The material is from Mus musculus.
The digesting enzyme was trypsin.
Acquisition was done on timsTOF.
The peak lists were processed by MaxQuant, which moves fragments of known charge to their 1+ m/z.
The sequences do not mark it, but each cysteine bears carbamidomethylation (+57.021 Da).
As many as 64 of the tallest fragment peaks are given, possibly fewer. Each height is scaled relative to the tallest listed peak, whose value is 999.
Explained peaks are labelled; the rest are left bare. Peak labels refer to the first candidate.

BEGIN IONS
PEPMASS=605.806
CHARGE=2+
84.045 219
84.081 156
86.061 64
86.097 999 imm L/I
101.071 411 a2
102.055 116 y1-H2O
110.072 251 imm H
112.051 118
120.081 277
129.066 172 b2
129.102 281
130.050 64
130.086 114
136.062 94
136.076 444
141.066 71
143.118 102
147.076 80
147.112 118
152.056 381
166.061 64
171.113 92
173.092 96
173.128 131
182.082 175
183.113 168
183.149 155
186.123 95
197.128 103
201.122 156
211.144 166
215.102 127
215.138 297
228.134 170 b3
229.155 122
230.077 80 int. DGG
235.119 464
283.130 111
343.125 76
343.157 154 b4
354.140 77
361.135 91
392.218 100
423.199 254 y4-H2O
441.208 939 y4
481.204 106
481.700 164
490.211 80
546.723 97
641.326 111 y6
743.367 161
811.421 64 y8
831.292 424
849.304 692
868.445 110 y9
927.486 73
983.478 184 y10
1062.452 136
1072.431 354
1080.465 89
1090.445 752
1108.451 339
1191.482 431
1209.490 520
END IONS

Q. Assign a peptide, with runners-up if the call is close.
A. GAVDGGLSIPHST, probability 99%

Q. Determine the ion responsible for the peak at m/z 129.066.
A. m/z: 129.066 | Ion: b2 | Description: the first 2 residues (GA), charge 1+

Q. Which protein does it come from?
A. Large ribosomal subunit protein uL18 (Rpl5, P47962), residues 165 to 177.